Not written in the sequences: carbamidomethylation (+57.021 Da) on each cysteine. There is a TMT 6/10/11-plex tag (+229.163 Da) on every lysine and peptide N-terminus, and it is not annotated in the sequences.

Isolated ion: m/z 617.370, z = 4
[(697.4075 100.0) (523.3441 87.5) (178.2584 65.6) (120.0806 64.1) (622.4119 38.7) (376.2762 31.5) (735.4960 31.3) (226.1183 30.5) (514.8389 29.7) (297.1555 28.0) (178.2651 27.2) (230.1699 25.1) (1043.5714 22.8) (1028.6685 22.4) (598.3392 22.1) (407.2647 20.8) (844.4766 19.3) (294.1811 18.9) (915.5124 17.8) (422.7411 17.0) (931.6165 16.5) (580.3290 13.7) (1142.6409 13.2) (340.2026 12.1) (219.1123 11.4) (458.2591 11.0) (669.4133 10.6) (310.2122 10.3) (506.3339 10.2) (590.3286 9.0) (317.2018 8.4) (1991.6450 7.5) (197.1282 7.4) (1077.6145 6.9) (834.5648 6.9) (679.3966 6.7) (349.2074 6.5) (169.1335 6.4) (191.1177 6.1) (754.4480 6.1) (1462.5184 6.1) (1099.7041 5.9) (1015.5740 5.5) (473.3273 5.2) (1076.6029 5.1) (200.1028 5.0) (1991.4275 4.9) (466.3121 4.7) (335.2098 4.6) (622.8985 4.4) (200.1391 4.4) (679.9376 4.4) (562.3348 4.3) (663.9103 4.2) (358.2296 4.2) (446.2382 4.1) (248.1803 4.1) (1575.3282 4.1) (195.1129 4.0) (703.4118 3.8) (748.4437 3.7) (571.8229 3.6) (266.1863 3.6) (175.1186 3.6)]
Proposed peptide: SPPSVFAQVPQAPPVLVFK
Reliability: 0.99
Next best: n/a
Bond coverage: 15 of 18; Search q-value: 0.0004; Order not shown by the fragments: P2-S4, P10-Q11
Explained peaks: 120.0806 [immonium F] | 169.1335 [int VP-CO] | 191.1177 [int FA-CO] | 195.1129 [int PP] | 197.1282 [int VP] | 200.1028 [int AQ] | 219.1123 [int FA] | 226.1183 [int PQ] | 230.1699 [tag ion] | 294.1811 [int PPV] | 297.1555 [int PQA] | 310.2122 [int PVL] | 317.2018 [b(1)] | 376.2762 [y(1)] | 407.2647 [int PPVL] | 446.2382 [int VFAQ] | 466.3121 [y(6)++] | 506.3339 [int PPVLV] | 514.8389 [y(7)++] | 523.3441 [y(2)] | 580.3290 [b(4)-H2O] | 590.3286 [int PQAPPV] | 598.3392 [b(4)] | 622.4119 [y(3)] | 669.4133 [a(5)] | 679.3966 [b(5)-H2O] | 697.4075 [b(5)] | 735.4960 [y(4)] | 834.5648 [y(5)] | 844.4766 [b(6)] | 915.5124 [b(7)] | 931.6165 [y(6)] | 1015.5740 [a(8)] | 1028.6685 [y(7)] | 1043.5714 [b(8)] | 1099.7041 [y(8)] | 1142.6409 [b(9)]

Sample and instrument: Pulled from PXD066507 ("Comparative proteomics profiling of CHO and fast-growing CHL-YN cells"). The sample under study is from Cricetulus griseus. Conditions of this sample: tmt channels: CHO-K1-IgG cells, CHL-YN-IgG cells, lung tissue (triplicates); fraction: 23. The proteins had been digested by trypsin. Run on Orbitrap Fusion Lumos, fragmented with HCD.